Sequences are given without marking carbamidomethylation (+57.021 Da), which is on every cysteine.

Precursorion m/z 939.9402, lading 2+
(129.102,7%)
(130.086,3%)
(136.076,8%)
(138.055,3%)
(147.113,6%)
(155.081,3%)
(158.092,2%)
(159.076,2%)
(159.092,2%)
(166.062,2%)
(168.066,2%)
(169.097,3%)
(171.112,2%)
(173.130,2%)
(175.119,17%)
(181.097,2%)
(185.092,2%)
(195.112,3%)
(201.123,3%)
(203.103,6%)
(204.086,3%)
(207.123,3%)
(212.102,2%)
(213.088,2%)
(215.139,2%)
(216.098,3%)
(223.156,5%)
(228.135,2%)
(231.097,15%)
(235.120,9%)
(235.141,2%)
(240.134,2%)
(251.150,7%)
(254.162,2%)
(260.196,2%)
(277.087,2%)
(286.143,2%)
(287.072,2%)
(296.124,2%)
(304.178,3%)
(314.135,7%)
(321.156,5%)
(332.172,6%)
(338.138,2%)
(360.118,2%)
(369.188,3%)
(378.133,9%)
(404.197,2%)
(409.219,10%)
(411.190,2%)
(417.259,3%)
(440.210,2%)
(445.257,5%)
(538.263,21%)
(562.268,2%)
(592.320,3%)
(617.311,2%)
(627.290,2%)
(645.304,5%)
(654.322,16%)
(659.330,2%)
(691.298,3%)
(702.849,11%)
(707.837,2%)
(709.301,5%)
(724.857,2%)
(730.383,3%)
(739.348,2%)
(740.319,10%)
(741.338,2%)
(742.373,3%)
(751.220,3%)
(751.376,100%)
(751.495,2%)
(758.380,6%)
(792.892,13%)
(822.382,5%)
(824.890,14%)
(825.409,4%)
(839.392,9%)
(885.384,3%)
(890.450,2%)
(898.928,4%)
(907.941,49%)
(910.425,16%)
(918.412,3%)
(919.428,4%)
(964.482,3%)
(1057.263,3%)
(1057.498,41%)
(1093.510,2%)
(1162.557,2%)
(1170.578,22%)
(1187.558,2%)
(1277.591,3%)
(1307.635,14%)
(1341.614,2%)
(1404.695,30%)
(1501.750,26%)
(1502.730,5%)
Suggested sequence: TEM[+15.9949]PPHLFAVSDEAYR
Certainty: firm, 99%
PTMs: oxidation on M3
Theoretical neutral mass: 1877.8618 Da
Bond coverage: 12 of 15
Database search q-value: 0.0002
Measured neutral mass: 1877.866 Da
Order taken from the database: T1-E2, S11-D12, A14-Y15
Fragment assignments: y13(2+) (751.376), precursor-CH4SO(2+) (907.941), y9 (1057.498), y12 (1404.695), y13 (1501.750), y10 (1170.578), y4 (538.263), y1 (175.119), y11(2+) (654.322), y8 (910.425), b2 (231.097), y14(2+) (824.890), y11 (1307.635), y14-CH4SO(2+) (792.892), y12(2+) (702.849), y6 (740.319), y3 (409.219), b3 (378.133), y7 (839.392), PH internal (235.120), imm(Y) (136.076), b3-CH4SO (314.135), HL internal (251.150), b7-CH4SO (758.380), PPH internal (332.172), a2 (203.103), y2-NH3 (321.156), b7 (822.382), b6 (709.301), PPHL internal (445.257), HL-CO internal (223.156), b6-CH4SO (645.304), y13-H2O(2+) (742.373), PP internal (195.112), PH-CO internal (207.123), PPHLF internal (592.320), EM[+15.9949] internal (277.087), y1-NH3 (158.092), b2-H2O (213.088), b12 (1341.614), AV internal (171.112), b3-H2O (360.118), b4-CH4SO (411.190)

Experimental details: Species listed for the study: Caenorhabditis elegans and Homo sapiens. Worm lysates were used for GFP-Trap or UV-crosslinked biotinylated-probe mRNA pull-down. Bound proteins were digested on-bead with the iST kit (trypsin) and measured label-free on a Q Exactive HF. Enzymatic digestion was performed using trypsin. Acquisition: HCD on Q Exactive HF.